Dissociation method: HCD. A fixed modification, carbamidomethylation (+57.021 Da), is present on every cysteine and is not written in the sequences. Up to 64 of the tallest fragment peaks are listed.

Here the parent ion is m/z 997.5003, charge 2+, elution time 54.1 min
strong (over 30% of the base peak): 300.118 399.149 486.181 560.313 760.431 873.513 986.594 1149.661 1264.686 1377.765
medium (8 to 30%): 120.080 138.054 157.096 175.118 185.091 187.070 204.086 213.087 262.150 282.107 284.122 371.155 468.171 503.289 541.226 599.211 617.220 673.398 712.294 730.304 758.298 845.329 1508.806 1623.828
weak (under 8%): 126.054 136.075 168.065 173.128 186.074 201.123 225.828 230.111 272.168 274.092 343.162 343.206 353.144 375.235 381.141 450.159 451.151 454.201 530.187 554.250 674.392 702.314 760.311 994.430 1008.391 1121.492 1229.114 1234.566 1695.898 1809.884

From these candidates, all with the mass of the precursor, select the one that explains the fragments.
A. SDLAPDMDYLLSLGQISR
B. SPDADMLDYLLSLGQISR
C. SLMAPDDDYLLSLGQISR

Option: B; peptide: SPDADMLDYLLSLGQISR.

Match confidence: 99%
Identified fragments: 175.12 = y1, 262.15 = y2, 375.24 = y3, 503.29 = y4, 560.31 = y5, 673.40 = y6, 760.43 = y7, 873.51 = y8, 986.59 = y9, 1149.66 = y10, 1264.69 = y11, 1377.77 = y12, 1508.81 = y13, 1623.83 = y14, 1809.88 = y16, 185.09 = b2, 300.12 = b3, 371.16 = b4, 486.18 = b5, 617.22 = b6, 730.30 = b7, 845.33 = b8, 1008.39 = b9, 1234.57 = b11, 282.11 = b3-H2O, 353.14 = b4-H2O, 468.17 = b5-H2O, 599.21 = b6-H2O, 712.29 = b7-H2O, 157.10 = a2, 343.16 = a4, 702.31 = a7, 173.13 = int(LS-CO), 187.07 = int(DA), 201.12 = int(LS), 213.09 = int(PD), 284.12 = int(PDA), 399.15 = int(PDAD), 530.19 = int(PDADM), 136.08 = immonium Y